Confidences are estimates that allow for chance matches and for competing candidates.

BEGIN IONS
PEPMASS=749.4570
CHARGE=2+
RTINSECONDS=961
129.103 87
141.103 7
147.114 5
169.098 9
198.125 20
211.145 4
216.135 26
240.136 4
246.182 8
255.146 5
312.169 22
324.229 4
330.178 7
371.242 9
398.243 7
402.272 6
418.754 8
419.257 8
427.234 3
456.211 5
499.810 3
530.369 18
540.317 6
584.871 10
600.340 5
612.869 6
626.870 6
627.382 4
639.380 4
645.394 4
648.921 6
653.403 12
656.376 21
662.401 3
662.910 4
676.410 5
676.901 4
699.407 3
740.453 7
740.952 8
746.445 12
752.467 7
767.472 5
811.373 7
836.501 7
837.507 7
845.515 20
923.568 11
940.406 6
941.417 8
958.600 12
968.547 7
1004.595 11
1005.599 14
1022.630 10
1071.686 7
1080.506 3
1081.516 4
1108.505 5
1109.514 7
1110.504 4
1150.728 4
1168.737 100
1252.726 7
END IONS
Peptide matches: {"GGSKPLIVTDKGVVK": "confident, 99%"}
Mods: none | Elemental formula: C67H120N18O20 | Explained intensity: 70% | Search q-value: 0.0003 | Protein: L-threonine dehydrogenase (C3Y92_00550, A0A4P6HFU0) | Protein positions: 34-48 | Measured neutral mass: 1496.899 Da | Peptide ends: one end was not made by the enzyme | Order taken from the database: G1-S3, G12-V13
Ions assigned: 1168.737 = y11; 129.103 = y1-18; 216.135 = internal SK; 312.169 = b4-18; 198.125 = internal SK-18; 845.515 = y8; 530.369 = y5; 958.600 = y9; 653.403 = b7; 746.445 = y7; 584.871 = y11^2; 246.182 = y2; 419.257 = b9-17^2 isotope; 740.952 = precursor-17^2; 418.754 = b9-17^2; 968.547 = b10; 740.453 = precursor-18^2; 330.178 = b4; 836.501 = b9-17; 1071.686 = y10; 752.467 = b8; 1252.726 = b13; 402.272 = y4; 540.317 = b6; 648.921 = y12^2; 626.870 = b13^2; 147.114 = y1; 676.410 = b14^2; 1150.728 = y11-18; 645.394 = y6; 324.229 = internal PLI; 211.145 = internal PL; 627.382 = y6-18; 427.234 = b5

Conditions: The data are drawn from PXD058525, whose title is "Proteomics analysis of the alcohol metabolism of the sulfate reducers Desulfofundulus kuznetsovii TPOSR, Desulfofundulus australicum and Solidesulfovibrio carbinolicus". Protein digestion was performed with trypsin. These are HCD spectra acquired on Orbitrap Exploris 480.